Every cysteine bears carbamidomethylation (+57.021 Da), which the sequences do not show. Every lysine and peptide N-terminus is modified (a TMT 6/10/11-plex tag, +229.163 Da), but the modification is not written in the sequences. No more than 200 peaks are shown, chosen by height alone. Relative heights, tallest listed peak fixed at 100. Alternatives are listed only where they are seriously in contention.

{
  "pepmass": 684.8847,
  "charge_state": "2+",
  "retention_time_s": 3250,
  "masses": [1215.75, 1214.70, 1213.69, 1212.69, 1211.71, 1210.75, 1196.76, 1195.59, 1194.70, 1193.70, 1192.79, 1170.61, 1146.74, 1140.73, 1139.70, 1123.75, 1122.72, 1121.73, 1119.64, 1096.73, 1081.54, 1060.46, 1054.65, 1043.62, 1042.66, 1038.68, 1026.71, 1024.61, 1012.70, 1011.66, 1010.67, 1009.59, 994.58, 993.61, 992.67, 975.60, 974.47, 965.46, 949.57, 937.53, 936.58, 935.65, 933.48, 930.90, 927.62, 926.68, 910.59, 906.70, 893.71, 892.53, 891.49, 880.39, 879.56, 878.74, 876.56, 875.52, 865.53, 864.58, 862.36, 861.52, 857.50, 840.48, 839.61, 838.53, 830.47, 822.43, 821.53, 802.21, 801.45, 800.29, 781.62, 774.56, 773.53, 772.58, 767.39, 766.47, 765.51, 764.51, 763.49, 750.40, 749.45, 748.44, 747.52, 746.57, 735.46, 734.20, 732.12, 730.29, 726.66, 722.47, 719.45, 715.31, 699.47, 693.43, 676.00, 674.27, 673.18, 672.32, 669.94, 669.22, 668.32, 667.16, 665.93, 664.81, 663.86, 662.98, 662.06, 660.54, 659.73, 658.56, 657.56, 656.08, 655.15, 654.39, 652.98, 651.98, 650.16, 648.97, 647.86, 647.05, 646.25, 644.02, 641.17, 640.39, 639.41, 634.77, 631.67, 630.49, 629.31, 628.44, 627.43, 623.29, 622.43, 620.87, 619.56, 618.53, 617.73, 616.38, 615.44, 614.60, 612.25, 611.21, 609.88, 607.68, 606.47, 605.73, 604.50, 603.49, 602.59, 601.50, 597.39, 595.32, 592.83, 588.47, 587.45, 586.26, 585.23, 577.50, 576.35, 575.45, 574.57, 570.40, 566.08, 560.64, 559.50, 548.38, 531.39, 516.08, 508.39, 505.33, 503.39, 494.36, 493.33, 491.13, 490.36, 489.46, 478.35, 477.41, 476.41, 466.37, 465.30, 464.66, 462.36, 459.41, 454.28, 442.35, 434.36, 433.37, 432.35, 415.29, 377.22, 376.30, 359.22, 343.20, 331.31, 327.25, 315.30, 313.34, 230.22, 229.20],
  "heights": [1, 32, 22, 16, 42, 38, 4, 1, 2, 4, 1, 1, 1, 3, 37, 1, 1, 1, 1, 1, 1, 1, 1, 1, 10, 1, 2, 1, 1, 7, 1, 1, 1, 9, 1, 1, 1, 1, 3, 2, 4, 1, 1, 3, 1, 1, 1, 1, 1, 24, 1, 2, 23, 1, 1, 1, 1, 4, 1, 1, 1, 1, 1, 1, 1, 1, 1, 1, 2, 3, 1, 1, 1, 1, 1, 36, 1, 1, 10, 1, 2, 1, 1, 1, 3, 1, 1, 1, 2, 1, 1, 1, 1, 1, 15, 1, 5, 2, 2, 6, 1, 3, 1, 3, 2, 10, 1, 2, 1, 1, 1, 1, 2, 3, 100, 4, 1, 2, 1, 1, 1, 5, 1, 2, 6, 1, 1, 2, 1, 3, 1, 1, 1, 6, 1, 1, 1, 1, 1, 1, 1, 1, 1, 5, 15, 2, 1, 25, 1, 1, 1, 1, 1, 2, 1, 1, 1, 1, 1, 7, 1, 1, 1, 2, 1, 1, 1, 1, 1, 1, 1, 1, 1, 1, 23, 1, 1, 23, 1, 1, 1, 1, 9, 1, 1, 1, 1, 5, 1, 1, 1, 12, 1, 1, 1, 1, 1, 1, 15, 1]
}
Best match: PYLCETK (very strong, 99%)
Molecular formula: C56[13C]8H103N11[15N]2O17S; Calculated mass: 1367.7525 Da; Error: +1.7 ppm; Matched intensity: 33%; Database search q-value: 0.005; Protein: NF-X1-type zinc finger protein NFXL1 (NFXL1, Q6ZNB6); Species: Homo sapiens; Neutral mass: 1367.755 Da; Stretches of unproven order: none
Assignments: 376.30 = y1; 377.22 = y1 isotope; 462.36 = a2; 477.41 = y2; 478.35 = y2 isotope; 490.36 = b2; 575.45 = a3; 603.49 = b3; 604.50 = b3 isotope; 606.47 = y3; 676.00 = p-H2O++; 735.46 = a4; 749.45 = y4-NH3; 750.40 = y4-NH3 isotope; 763.49 = b4; 764.51 = b4 isotope; 766.47 = y4; 767.39 = y4 isotope; 864.58 = a5; 879.56 = y5; 880.39 = y5 isotope; 892.53 = b5; 893.71 = b5 isotope; 993.61 = b6; 994.58 = b6 isotope; 1042.66 = y6; 1043.62 = y6 isotope

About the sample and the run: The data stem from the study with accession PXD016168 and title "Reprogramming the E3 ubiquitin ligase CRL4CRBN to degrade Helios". Derived from Homo sapiens. The sample: run type: fraction series; strain: Jurkat; material: cells; health: T-cell acute lymphoblastic leukemia cell line; time: 4 hours; tmt channels: vehicle (DMSO) x3, ALV1 1 µM, ALV2 1 µM; fraction: 17. The peptides come from proteins digested with trypsin. Fragment spectra were generated by CID and measured on Orbitrap Fusion Lumos. MS2 resolution: low (0.5 m/z tolerance).